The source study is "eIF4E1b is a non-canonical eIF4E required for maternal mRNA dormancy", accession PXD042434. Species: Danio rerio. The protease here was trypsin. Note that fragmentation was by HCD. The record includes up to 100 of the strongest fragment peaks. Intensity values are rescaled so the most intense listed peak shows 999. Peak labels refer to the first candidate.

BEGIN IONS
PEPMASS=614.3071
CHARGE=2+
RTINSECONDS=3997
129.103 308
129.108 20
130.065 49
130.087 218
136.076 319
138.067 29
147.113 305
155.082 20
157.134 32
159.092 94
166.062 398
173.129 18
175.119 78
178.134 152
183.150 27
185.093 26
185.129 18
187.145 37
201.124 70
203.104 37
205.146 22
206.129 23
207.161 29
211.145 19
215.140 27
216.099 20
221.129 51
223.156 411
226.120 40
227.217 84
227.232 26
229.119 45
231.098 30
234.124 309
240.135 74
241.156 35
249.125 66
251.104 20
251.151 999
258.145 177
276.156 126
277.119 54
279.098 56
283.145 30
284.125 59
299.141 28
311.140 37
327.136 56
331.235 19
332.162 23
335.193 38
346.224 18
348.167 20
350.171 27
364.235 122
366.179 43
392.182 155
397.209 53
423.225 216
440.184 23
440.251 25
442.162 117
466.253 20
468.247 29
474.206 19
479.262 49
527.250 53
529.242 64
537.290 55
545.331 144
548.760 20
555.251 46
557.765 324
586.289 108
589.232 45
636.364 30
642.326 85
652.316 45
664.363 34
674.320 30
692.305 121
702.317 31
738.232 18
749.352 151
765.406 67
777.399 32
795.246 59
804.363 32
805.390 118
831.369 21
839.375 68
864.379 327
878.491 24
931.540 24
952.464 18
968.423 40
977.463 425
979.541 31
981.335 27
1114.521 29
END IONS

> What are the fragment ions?
147.113 = y1, 276.156 = y2, 423.225 = y3, 586.289 = y4, 749.352 = y5, 864.379 = y6, 977.463 = y7, 1114.521 = y8, 557.765 = y8(2+), 251.151 = b2, 364.235 = b3, 479.262 = b4, 240.135 = b4(2+), 642.326 = b5, 805.390 = b6, 952.464 = b7, 129.103 = y1-H2O, 130.087 = y1-NH3, 258.145 = y2-H2O, 548.760 = y8-H2O(2+), 346.224 = b3-H2O, 223.156 = a2, 777.399 = a6, 201.124 = int. ID-CO, 229.119 = int. ID, 249.125 = int. FE-CO, 251.104 = int. DY-CO, 277.119 = int. FE, 279.098 = int. DY, 283.145 = int. YF-CO, 299.141 = int. YY-CO, 311.140 = int. YF, 327.136 = int. YY, 366.179 = int. HID, 392.182 = int. IDY, 440.184 = int. YFE, 442.162 = int. DYY, 474.206 = int. YYF, 529.242 = int. HIDY, 589.232 = int. DYYF, 136.076 = imm. Y

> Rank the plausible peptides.
LHIDYYFEK - very strong

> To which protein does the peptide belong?
Copine-3 (cpne1, A0A8M2BH47), residues 68 to 76.

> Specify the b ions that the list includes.
b2, b3, b4, b5, b6 and b7.